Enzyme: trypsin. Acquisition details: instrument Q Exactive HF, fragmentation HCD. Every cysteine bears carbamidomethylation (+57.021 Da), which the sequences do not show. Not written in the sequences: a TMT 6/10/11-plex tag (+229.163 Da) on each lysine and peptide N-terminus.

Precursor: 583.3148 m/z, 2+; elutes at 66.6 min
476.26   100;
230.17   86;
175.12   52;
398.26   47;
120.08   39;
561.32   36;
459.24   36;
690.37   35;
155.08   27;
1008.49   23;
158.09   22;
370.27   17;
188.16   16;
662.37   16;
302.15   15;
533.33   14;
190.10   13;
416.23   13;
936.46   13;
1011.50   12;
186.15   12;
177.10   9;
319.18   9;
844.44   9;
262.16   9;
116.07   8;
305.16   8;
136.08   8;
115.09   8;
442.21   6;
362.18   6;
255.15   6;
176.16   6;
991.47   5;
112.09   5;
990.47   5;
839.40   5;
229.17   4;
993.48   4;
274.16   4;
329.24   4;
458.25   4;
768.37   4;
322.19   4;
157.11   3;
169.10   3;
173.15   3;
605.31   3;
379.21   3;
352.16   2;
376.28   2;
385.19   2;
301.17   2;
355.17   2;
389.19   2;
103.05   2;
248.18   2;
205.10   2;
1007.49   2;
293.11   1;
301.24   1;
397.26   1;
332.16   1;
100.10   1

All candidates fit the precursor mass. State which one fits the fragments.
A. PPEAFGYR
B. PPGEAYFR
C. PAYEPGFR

Answer: C (PAYEPGFR). Matching the b and y ions to the spectrum gives 2 for A, 4 for B and 11 for C.

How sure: very high, 99%
Interpreted peaks:
112.09: imm R-NH3
120.08: imm F
136.08: imm Y
155.08: internal-PG
157.11: y1-H2O
158.09: y1-NH3
175.12: y1
177.10: internal-GF-CO
205.10: internal-GF
230.17: cleaved tag
293.11: internal-YE
302.15: internal-PGF
305.16: y2-NH3
322.19: y2
362.18: y3-NH3
370.27: a2
379.21: y3
398.26: b2
458.25: y4-H2O
459.24: y4-NH3
476.26: y4
533.33: a3
561.32: b3
605.31: y5
662.37: a4
690.37: b4
768.37: y6
839.40: y7
844.44: b6